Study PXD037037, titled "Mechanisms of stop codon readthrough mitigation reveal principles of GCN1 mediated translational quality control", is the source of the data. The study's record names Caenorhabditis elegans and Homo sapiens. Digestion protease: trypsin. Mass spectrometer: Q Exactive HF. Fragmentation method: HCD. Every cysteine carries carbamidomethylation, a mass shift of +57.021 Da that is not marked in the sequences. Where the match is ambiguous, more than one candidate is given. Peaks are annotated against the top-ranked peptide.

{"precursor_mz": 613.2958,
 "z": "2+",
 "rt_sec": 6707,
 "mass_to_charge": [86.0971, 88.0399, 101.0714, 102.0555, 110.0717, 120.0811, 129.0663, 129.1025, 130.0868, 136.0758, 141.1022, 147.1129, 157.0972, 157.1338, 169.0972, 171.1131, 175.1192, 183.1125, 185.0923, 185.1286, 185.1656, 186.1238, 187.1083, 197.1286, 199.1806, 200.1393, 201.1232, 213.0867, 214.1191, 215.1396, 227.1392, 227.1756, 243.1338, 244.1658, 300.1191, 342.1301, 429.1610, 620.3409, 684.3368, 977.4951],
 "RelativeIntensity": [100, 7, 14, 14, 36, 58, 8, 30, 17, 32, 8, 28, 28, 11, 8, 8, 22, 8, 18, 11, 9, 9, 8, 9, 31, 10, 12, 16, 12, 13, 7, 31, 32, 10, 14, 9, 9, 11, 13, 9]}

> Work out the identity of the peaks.
| m/z | ion |
|---|---|
| 147.1129 | y1 |
| 684.3368 | y5 |
| 185.0923 | b2 |
| 300.1191 | b3 |
| 429.1610 | b4 |
| 129.1025 | y1-H2O |
| 130.0868 | y1-NH3 |
| 620.3409 | y5-CH4SO |
| 977.4951 | y8-CH4SO |
| 157.0972 | a2 |
| 342.1301 | internal PDE |
| 86.0971 | L/I immonium |
| 88.0399 | D immonium |
| 102.0555 | E immonium |
| 136.0758 | Y immonium |

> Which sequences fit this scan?
#1 SPDEIYNM(+15.99)LK - very high

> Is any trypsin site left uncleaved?
None.

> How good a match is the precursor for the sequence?
The m/z should be 613.2921 in theory, so the error is +6.0 ppm.

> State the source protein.
Choline/carnitine acyltransferase domain-containing protein (CELE_T20B3.1, A0A486WVT5, Caenorhabditis elegans), residues 201 to 210.